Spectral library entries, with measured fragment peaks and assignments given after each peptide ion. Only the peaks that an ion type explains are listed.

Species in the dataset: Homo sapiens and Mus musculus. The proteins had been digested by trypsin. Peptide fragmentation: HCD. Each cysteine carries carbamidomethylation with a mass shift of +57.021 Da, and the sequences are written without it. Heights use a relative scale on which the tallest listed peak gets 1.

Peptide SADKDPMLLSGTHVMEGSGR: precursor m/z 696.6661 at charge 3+
110.071 0.27 imm(H)
131.081 0.23 a2+
159.076 0.20 b2+
175.119 0.03 y1+
201.105 0.07 PM-CO internal
213.087 0.03 DP internal
229.099 0.16 PM internal
244.129 0.31 DK internal
274.103 0.09 b3+
342.184 0.18 PML internal
344.127 0.09 DPM internal
359.156 0.16 DKD internal
376.193 0.17 y4+
402.197 0.07 b4+
430.194 0.04 ADKD internal
436.705 0.19 y8++
455.269 0.04 PMLL internal
457.213 0.08 DPML internal
487.230 0.06 y9++
499.214 0.12 b5-H2O+
505.236 0.13 y5+
515.738 0.07 y10++
517.224 0.50 b5+
559.255 0.18 y11++
605.635 0.08 y17+++
615.796 0.18 y12++
636.276 0.51 y6+
643.975 0.07 y18+++
663.330 0.08 y13-H2O++
668.315 0.06 b13-H2O++
672.339 0.15 y13++
677.326 0.09 b13++
690.665 0.13 precursor-H2O+++
726.855 0.04 b14++
735.344 0.40 y7+
737.859 0.10 y14++
745.318 0.11 b7+
777.382 0.13 y15-H2O++
786.386 1.00 y15++
834.898 0.04 y16-H2O++
835.396 0.06 y16-H2O++ isotope
843.899 0.31 y16++
858.402 0.16 b8+
872.401 0.22 y8+
907.948 0.06 y17++
908.450 0.08 y17++ isotope
965.459 0.07 y18++
971.489 0.08 b9+
973.448 0.08 y9+
1030.472 0.25 y10+
1099.498 0.07 y11-H2O+
1117.503 0.54 y11+
1198.579 0.05 b12-H2O+
1216.596 0.07 b12+
1230.588 0.27 y12+
1343.664 0.11 y13+
1474.709 0.04 y14+
Chance of being right: 0.99